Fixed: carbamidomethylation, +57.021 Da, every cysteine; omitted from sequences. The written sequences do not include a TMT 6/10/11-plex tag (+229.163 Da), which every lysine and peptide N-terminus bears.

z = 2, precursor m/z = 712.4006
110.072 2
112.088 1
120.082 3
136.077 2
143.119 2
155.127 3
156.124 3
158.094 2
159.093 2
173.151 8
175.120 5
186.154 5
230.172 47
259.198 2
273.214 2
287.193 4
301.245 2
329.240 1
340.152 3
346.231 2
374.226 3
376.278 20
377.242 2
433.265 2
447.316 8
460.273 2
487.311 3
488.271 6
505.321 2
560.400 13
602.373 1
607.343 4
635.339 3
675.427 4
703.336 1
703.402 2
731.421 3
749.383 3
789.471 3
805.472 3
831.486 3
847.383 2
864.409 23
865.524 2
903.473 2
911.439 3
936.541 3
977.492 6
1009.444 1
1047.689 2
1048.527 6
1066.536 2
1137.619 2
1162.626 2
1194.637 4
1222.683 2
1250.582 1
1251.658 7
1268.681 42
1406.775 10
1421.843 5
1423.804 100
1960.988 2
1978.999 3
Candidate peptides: {"GSNFNDLAK": 0.99}
Molecular formula: C57[13C]8H104N14[15N]2O19
Precursor mass error: -0.4 ppm
Cleavages seen: 8 of 8
Source protein: ABC-type transporter, periplasmic component: PAAT family (H16_A0772, Q0KDK2)
Residues: 157-165
Precursor neutral mass: 1422.787 Da
Peptide ends: one end was not made by the enzyme
Order taken from the database: none
Fragment assignments:
120.082: Imm-F
230.172: cleaved tag
259.198: a1
287.193: b1
346.231: a2
374.226: b2
376.278: y1
447.316: y2
460.273: a3
488.271: b3
560.400: y3
607.343: a4
635.339: b4
675.427: y4
703.402: prec-H2O++
749.383: b5
789.471: y5
847.383: b6-NH3
864.409: b6
936.541: y6
977.492: b7
1048.527: b8
1137.619: y8
1423.804: prec

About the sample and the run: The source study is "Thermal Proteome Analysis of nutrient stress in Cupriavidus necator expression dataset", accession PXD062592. The origin of the sample is Cupriavidus necator H16. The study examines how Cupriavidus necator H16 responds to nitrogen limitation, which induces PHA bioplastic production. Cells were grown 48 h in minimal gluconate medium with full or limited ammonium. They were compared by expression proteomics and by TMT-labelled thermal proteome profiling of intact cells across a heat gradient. The sample: strain: H16; material: cells. The digestion used trypsin. The experiment used Q Exactive as its mass spectrometer. Charge deconvolution was applied to those fragments whose charge was readable.